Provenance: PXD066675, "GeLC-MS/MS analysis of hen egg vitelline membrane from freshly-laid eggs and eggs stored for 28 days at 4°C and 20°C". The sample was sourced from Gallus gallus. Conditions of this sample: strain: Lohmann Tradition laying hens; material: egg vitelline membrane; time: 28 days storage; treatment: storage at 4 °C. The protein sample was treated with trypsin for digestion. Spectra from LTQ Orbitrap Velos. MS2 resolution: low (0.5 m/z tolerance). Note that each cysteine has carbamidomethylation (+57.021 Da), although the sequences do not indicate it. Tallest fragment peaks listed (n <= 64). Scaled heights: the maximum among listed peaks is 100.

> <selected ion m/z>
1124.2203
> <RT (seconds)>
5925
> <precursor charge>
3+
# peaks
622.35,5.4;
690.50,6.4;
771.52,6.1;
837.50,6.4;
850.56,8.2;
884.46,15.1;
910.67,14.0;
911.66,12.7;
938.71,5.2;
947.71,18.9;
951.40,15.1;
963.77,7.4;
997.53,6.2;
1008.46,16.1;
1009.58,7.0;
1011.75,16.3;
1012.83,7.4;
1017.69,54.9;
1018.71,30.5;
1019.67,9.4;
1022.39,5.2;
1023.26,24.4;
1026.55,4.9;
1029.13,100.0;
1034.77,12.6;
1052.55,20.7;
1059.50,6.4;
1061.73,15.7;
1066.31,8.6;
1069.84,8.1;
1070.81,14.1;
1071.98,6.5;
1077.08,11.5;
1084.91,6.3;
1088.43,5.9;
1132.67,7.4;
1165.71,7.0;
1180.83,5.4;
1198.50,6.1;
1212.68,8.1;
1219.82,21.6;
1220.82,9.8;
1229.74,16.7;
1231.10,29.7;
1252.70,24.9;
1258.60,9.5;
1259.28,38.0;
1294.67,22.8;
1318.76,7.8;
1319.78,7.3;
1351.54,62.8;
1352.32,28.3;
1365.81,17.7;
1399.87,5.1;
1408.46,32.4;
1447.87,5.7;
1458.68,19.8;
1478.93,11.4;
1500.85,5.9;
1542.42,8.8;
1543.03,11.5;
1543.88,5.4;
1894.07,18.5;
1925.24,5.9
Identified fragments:
* 690.50 = y6
* 837.50 = b9-H2O
* 884.46 = a10
* 951.40 = y17^2
* 1008.46 = y18^2
* 1017.69 = y9
* 1018.71 = y9 isotope
* 1052.55 = y30^3
* 1132.67 = y10
* 1219.82 = y11
* 1220.82 = y11 isotope
* 1258.60 = y23^2
* 1318.76 = y12
* 1319.78 = y12 isotope
* 1351.54 = y25^2
* 1447.87 = y13
* 1458.68 = y27^2
* 1542.42 = b30^2 or y29^2
First choice: ESAPATINAGTDLDNPKDLEVSDPTETTLSLR [90%]
Mods: none
Calculated mass: 3369.6424 Da
Precursor error: -1.0 ppm
Explained intensity: 33%
Bond coverage: 12 of 31
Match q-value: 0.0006
Stretches of unproven order: E1-S2, A3-A5, T6-I7, N8-A9, G10-D14, P16-L19, P24-E26, T27-R32